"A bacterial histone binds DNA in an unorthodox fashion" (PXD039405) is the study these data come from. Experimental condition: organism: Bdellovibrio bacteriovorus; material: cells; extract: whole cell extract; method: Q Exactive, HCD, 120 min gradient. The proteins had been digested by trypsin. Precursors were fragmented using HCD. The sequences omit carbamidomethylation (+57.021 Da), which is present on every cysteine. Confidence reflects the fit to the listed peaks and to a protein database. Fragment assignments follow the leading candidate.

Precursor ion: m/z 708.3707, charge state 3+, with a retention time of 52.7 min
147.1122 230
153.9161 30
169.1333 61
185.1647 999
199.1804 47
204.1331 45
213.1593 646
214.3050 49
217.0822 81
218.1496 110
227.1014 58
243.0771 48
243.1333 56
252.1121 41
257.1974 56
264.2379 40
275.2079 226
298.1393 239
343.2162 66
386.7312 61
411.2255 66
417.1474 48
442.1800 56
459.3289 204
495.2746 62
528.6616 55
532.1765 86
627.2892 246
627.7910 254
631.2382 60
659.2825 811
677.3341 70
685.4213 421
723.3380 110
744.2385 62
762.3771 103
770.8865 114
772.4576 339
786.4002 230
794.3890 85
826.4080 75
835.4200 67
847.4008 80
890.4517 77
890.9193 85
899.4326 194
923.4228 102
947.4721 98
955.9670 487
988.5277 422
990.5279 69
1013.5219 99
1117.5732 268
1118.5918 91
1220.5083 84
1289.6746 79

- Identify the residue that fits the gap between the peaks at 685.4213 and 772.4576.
  The gap amounts to 87.0363; the matching residue is serine (S) at residue mass 87.0320.

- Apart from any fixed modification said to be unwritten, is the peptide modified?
  No, none to report.

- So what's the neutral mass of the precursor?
  Evaluating 3 × (m/z − 1.00728) gives 2122.090 Da.

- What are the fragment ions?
  - y1, 147.1122
- y2, 275.2079
- y4, 459.3289
- y6, 685.4213
- y6 2+, 343.2162
- y7, 772.4576
- y7 2+, 386.7312
- y9, 988.5277
- y10, 1117.5732
- y12, 1289.6746
- y14 2+, 770.8865
- y16 2+, 899.4326
- y17 2+, 955.9670
- b2, 213.1593
- y2-H2O, 257.1974
- y14-NH3 2+, 762.3771
- y15-NH3 2+, 826.4080
- y16-NH3 2+, 890.9193
- y17-NH3 2+, 947.4721
- a2, 185.1647
- ES internal, 217.0822
- PE internal, 227.1014
- IE internal, 243.1333
- PEA internal, 298.1393
- PEAI internal, 411.2255

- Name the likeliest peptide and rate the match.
  VLIEQHNTAESESPEAIKK
Conf.: 0.99

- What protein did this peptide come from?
  Hydrolase (B9G79_16270, A0A1Z3NC06, Bdellovibrio bacteriovorus), residues 334 to 352.